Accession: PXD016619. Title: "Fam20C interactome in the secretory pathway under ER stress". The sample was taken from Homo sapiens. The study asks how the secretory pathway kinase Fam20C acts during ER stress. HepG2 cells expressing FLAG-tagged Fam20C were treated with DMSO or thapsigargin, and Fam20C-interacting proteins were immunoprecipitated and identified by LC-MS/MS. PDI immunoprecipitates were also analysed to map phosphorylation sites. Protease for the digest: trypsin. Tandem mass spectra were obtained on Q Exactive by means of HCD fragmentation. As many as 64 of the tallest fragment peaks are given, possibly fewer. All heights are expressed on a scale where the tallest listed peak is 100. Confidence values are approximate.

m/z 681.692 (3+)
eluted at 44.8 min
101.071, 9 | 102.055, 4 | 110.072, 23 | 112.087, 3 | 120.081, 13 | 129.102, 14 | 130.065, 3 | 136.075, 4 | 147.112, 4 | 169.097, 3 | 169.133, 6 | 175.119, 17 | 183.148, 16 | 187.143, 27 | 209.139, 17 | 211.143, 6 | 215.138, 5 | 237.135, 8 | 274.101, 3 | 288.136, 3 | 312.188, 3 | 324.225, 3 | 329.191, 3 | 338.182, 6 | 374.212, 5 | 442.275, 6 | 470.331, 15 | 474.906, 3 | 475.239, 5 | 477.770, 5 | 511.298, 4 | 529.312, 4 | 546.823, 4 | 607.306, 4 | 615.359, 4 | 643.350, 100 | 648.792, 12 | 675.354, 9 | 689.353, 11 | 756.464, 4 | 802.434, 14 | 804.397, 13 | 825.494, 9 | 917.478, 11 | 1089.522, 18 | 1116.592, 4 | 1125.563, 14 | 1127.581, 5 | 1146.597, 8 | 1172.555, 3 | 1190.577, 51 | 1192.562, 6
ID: RATISNPITGDLETVHYR (almost certain, 99%)
Intensity explained: 68%
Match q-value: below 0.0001
Protein: Prolyl 4-hydroxylase subunit alpha-1 (P4HA1, P13674)
Organism: Homo sapiens
Measured neutral mass: 2042.054 Da
Stretches of unproven order: R1-T3, P7-I8, G10-D11, T14-V15
Peak assignments: 102.06 is imm(E) | 110.07 is imm(H) | 112.09 is imm(R-17) | 136.08 is imm(Y) | 175.12 is y1 | 183.15 is int. PI-28 | 187.14 is int. TI-28 | 209.14 is int. VH-28 | 211.14 is int. PI | 215.14 is int. TI | 237.14 is int. VH | 274.10 is int. TGD | 312.19 is int. PIT | 329.19 is b3 | 338.18 is y2 | 442.28 is b4 | 475.24 is y3 | 477.77 is b9(2+) | 511.30 is b5-18 | 529.31 is b5 | 615.36 is a6 | 643.35 is b6 | 675.35 is y5 | 804.40 is y6 | 917.48 is y7 | 1089.52 is y9 | 1172.56 is y10-18 | 1190.58 is y10